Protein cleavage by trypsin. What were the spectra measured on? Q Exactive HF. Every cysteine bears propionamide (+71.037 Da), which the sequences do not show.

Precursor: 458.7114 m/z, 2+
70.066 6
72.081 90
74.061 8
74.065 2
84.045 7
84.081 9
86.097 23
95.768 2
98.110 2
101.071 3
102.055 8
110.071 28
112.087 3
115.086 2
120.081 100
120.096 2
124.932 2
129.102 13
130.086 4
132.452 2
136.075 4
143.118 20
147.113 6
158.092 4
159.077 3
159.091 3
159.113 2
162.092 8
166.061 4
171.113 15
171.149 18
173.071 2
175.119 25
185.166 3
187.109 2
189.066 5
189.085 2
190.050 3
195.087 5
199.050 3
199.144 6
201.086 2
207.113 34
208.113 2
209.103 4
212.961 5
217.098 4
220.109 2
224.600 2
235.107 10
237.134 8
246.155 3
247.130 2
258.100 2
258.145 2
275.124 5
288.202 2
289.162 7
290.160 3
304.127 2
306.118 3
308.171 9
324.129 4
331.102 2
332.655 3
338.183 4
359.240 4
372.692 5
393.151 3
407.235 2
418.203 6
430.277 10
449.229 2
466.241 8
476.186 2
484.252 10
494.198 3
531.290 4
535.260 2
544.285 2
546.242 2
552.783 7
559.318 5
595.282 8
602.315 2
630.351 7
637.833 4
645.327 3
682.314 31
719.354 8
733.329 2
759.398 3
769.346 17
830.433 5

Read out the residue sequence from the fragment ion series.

The uncharged mass of the precursor at m/z 458.7114 (2+) is 915.408 Da.

Starting from water plus a proton (19.018), the y series reads from the C-terminus:
y1 175.119: +156.101 = R
y2 338.183: +163.064 = Y
y4 595.282: +257.099 = perhaps A + W, or E + Q (order unknown)
y5 682.314: +87.032 = S
y6 769.346: +87.032 = S
MH+ - last y ion: 147.07 = F

Combined: FSS[257.099]YR. These steps give only the mass of each gap.

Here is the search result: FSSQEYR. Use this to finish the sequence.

257.099: QE, 257.101 by calculation
Calculated mass 915.409 Da; observed 915.408 Da.

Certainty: 90%
Peak annotations: {"y1": 175.119, "y2": 338.183, "y4": 595.282, "y5": 682.314, "y6": 769.346, "b2": 235.107, "y1-NH3": 158.092, "y5-H2O++": 332.655, "b2-H2O": 217.098, "b3-H2O": 304.127, "a2": 207.113, "E-H2O immonium": 84.045, "Q immonium": 101.071, "E immonium": 102.055, "R-NH3 immonium": 112.087, "F immonium": 120.081, "Y immonium": 136.075}